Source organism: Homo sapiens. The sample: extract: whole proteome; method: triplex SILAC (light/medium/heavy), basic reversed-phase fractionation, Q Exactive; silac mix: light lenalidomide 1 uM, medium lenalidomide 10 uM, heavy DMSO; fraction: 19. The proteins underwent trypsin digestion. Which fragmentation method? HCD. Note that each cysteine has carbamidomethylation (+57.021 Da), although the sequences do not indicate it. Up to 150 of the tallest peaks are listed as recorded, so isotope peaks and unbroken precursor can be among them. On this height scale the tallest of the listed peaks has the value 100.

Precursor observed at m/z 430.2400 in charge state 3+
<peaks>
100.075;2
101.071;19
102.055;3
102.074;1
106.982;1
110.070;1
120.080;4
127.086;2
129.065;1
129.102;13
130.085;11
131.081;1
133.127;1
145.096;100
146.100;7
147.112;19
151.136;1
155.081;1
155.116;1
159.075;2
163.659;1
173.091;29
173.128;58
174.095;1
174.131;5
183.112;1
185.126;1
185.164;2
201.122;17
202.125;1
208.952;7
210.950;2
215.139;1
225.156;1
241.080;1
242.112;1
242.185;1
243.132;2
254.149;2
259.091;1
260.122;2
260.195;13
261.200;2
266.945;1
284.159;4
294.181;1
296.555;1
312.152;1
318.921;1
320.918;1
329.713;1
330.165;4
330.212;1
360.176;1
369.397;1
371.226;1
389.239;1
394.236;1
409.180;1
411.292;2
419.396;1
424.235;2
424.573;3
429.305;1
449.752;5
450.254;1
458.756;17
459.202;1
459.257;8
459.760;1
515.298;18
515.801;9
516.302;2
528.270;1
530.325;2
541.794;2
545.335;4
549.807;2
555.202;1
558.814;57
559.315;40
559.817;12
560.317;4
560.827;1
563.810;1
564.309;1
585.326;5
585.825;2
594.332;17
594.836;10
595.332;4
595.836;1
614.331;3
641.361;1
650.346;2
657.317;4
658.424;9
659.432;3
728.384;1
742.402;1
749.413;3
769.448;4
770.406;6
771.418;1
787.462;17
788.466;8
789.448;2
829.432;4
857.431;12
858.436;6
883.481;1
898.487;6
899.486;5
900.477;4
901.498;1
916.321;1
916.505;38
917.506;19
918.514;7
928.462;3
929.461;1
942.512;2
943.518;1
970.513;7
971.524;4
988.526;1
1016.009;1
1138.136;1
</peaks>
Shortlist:
* TASLEELRELK	0.99
Monoisotopic mass: 1287.7034 Da
Protein match: 1-phosphatidylinositol 4,5-bisphosphate phosphodiesterase beta-2 (PLCB2, Q00722)
Order not shown by the fragments: none
Peaks accounted for:
a2	145.096
int. SL-CO	173.128
y9++	558.814
y9++ isotope	559.315
y7	916.505
b2	173.091
y7 isotope	917.506
y1	147.112
y8++	515.298
y7++	458.756
y10++	594.332
y6	787.462
int. SL	201.122
y1-H2O	129.102
y2	260.195
y9++ 2nd isotope	559.817
y1-NH3	130.085
y10++ isotope	594.836
y5	658.424
y8++ isotope	515.801
y6 isotope	788.466
y7++ isotope	459.257
y7 2nd isotope	918.514
a2 isotope	146.100
y7-H2O	898.487
y7-H2O++	449.752
y7-H2O isotope	899.486
int. SL-CO isotope	174.131
y10-H2O++	585.326
y4	545.335
int. SLE	330.165
y9++ 3rd isotope	560.317
b8	900.477
y10++ 2nd isotope	595.332
y6-H2O	769.448
imm. E	102.055
y5 isotope	659.432
prec-H2O+++	424.235
b3	260.122
y8++ 2nd isotope	516.302
y10-H2O++ isotope	585.825
int. LE	243.132
int. AS	159.075
y2 isotope	261.200
y9-H2O++	549.807
y5++	329.713
b2 isotope	174.095
b3-H2O	242.112
int. AS-CO	131.081
y6++	394.236
int. LE-CO	215.139
int. EE	259.091
int. SL isotope	202.125
y3-H2O	371.226
y7-H2O++ isotope	450.254
y10++ 3rd isotope	595.836
y2-H2O	242.185
int. EE-H2O	241.080
y3	389.239
int. SLE-H2O	312.152
y5++ isotope	330.212
int. SL-H2O	183.112
y7++ 2nd isotope	459.760
b2-H2O	155.081